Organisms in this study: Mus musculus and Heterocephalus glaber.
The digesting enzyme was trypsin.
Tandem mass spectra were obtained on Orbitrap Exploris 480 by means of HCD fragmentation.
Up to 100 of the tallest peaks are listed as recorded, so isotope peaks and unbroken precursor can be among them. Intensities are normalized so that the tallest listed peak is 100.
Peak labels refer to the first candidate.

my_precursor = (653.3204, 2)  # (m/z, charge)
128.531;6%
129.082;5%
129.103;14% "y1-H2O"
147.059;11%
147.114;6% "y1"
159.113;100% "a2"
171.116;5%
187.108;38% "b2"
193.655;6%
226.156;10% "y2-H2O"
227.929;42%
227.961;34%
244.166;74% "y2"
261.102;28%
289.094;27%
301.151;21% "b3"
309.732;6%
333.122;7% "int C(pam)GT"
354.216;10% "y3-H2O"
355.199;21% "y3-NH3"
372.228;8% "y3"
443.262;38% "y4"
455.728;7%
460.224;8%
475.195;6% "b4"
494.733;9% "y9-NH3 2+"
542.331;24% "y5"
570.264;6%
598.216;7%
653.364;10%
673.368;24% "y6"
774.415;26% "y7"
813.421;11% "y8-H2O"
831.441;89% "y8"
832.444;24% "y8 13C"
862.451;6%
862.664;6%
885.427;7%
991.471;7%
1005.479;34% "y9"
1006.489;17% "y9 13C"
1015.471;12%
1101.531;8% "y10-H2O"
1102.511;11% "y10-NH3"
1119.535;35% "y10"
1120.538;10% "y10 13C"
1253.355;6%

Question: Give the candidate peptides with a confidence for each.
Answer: {"SVNC(pam)GTMVAQPK": "fairly high"}